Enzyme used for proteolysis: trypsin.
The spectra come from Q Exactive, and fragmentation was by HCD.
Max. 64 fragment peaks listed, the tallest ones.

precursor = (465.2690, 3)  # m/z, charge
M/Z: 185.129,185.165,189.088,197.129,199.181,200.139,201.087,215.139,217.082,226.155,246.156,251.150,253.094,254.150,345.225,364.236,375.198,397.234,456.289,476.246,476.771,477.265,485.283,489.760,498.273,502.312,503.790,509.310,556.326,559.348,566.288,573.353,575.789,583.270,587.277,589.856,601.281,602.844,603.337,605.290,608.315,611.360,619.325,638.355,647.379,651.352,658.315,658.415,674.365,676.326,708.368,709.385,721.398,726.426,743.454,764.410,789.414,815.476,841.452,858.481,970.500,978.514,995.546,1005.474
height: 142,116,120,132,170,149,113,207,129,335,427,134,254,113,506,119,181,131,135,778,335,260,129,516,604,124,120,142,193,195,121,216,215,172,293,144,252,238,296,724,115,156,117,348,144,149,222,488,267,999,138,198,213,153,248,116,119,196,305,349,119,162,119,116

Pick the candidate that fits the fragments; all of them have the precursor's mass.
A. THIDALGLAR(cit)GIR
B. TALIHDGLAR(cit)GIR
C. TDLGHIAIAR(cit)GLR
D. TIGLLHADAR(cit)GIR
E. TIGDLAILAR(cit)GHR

B fits best.

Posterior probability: 90%
Fragment annotation: 345.225 -> y(3)+; 364.236 -> internal LIH; 485.283 -> y(4)-NH3+; 489.760 -> y(9)-NH3++; 498.273 -> y(9)++; 502.312 -> y(4)+; 556.326 -> y(5)-NH3+; 573.353 -> y(5)+; 602.844 -> y(11)-NH3++; 611.360 -> y(11)++; 638.355 -> y(12)-NH3++; 651.352 -> b(6)+; 708.368 -> b(7)+; 726.426 -> y(7)-NH3+; 743.454 -> y(7)+; 841.452 -> y(8)-NH3+; 858.481 -> y(8)+; 978.514 -> y(9)-NH3+; 995.546 -> y(9)+